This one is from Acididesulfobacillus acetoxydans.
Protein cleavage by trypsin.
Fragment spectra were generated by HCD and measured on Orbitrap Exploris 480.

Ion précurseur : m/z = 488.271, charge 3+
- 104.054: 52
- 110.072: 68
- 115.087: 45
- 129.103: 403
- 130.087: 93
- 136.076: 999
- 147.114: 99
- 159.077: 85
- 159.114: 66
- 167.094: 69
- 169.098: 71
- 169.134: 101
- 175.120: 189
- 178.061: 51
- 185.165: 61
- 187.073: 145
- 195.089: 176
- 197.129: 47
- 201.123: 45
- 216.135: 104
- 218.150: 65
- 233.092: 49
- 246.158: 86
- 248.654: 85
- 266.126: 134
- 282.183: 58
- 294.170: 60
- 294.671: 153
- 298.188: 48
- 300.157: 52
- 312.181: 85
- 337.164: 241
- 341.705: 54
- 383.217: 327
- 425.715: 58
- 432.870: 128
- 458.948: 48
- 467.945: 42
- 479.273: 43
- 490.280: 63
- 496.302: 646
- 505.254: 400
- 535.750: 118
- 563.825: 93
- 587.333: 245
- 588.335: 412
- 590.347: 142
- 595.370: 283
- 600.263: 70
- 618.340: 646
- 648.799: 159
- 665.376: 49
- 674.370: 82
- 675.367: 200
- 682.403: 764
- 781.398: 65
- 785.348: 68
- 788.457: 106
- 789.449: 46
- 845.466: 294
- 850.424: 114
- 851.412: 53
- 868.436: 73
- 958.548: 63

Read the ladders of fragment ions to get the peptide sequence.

With a charge of 3+, the precursor at m/z 488.271 amounts to 1461.791 Da as a neutral molecule.

y series, read from the C-terminus, starting from water plus a proton (19.018):
y1 175.120: +156.102 = R
y2 312.181: +137.061 = H
y3 383.217: +71.036 = A
y4 496.302: +113.085 = L/I
y5 595.370: +99.068 = V
y6 682.403: +87.033 = S
y7 845.466: +163.063 = Y
y8 958.548: +113.082 = L/I
Remaining mass between the last y ion and MH+: 504.25 = a gap of unknown composition

b ladder (N-terminus first), start = proton (1.007):
b2 195.089: +194.082 = a gap (could be G + H, in either order)
b3 266.126: +71.037 = A
b4 337.164: +71.038 = A
b6 505.254: +168.090 = a gap (could be A + P, in either order)
b7 618.340: +113.086 = L/I
b8 781.398: +163.058 = Y
b9 868.436: +87.038 = S

The steps fix <gap 194.082>AA<gap 168.090>LYSVLAHR, where a mass stands for residues that they leave open. Each L may be isoleucine.

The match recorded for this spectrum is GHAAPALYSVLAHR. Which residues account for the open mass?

Gap 194.082 -> GH (194.080)
Gap 168.090 -> PA (168.090)
Total: 1461.784 Da calculated, 1461.791 Da from the precursor.

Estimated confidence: very strong
Matched peaks: y1 +R 175.120, y2 +H 312.181, y3 +A 383.217, y4 +L 496.302, y4^2 248.654, y5 +V 595.370, y5^2 298.188, y6 +S 682.403, y6^2 341.705, y7 +Y 845.466, y8 +L 958.548, y10^2 +PA 563.825, b2 +GH 195.089, b3 +A 266.126, b4 +A 337.164, b6 +PA 505.254, b7 +L 618.340, b8 +Y 781.398, b9 +S 868.436, y2-H2O 294.170, y4-NH3 479.273, y6-NH3 665.376, b9-H2O 850.424, b9-H2O^2 425.715, a2 167.094, a7 590.347, internal AP 169.098, internal PAL 282.183, H immonium 110.072, Y immonium 136.076
Probable second peptide in the scan: GELSPFAPR [z=2] - b2 187.073, b3 300.157, y4 490.280, y5 587.333, y6 674.370